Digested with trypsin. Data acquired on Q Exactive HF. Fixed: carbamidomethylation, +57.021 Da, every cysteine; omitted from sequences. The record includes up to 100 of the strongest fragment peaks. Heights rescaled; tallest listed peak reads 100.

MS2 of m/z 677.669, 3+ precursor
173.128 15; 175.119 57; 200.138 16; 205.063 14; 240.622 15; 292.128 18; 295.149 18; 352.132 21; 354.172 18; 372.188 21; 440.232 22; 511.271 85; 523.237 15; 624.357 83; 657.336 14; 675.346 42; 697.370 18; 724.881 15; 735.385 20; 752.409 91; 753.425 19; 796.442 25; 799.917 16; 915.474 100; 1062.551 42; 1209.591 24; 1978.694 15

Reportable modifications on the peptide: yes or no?
Yes, it is modified: oxidation on M8.

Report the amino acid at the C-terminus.
R (arginine).

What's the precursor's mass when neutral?
2029.985 Da, the result of (m/z minus 1.00728) times 3.

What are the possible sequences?
GAKDFVGM(+15.99)FFYQIAQHR
Estimated confidence: 0.99

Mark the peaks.
175.119 → y1
200.138 → internal-AK
205.063 → internal-GM(+15.99)
292.128 → internal-YQ
295.149 → y2-NH3
352.132 → internal-GM(+15.99)F
354.172 → b4-H2O
372.188 → b4
440.232 → y3
511.271 → y4
624.357 → y5
657.336 → b7-H2O
675.346 → b7
735.385 → y6-NH3
752.409 → y6
915.474 → y7
1062.551 → y8

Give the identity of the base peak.
m/z 915.474, ion y7, the last 7 residues (YQIAQHR), charge 1+.